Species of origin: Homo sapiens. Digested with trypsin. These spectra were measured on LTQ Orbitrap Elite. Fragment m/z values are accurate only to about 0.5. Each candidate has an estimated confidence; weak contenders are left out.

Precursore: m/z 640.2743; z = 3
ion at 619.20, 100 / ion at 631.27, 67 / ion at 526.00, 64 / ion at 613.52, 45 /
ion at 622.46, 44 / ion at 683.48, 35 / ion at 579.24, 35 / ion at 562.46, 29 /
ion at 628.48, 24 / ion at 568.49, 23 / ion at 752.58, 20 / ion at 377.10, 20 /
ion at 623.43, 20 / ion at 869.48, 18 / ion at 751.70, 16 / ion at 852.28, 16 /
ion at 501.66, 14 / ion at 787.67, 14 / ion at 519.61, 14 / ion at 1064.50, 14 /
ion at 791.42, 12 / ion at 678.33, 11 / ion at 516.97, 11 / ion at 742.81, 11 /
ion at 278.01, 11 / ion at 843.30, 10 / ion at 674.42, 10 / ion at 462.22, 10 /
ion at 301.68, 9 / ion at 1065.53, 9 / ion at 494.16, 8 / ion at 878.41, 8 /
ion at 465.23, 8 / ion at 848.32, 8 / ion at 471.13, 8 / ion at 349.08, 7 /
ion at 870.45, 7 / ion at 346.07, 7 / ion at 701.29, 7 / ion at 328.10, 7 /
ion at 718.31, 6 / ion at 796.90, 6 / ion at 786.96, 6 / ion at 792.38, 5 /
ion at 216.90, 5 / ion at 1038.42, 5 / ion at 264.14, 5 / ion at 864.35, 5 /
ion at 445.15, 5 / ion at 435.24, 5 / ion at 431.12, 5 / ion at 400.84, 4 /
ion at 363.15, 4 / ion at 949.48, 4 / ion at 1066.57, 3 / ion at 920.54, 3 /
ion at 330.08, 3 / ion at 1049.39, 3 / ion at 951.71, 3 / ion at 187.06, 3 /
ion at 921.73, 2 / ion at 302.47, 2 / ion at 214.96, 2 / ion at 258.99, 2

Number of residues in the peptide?
Residue count: 16.

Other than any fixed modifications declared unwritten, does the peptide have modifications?
Yes. The peptide carries the following: oxidation on M11 and a heavy SILAC label on R16.

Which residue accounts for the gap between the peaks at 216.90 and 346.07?
The residue mass of glutamate (E) is 129.04, which matches the gap of 129.17.

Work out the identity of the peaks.
465.23 [y3], 301.68 [y4 2+], 864.35 [y6], 526.00 [y8 2+], 683.48 [y11 2+], 751.70 [y12 2+], 501.66 [y12 3+], 852.28 [y14 2+], 568.49 [y14 3+], 216.90 [b2], 346.07 [b3], 278.01 [b5 2+], 869.48 [b8], 435.24 [b8 2+], 516.97 [y8-H2O 2+], 674.42 [y11-H2O 2+], 742.81 [y12-H2O 2+], 787.67 [y13 2+ or b14-H2O 2+], 870.45 [b8 isotope]

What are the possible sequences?
SEEAHAEDSVM(ox)DHHFR(+6)
Certainty: near certain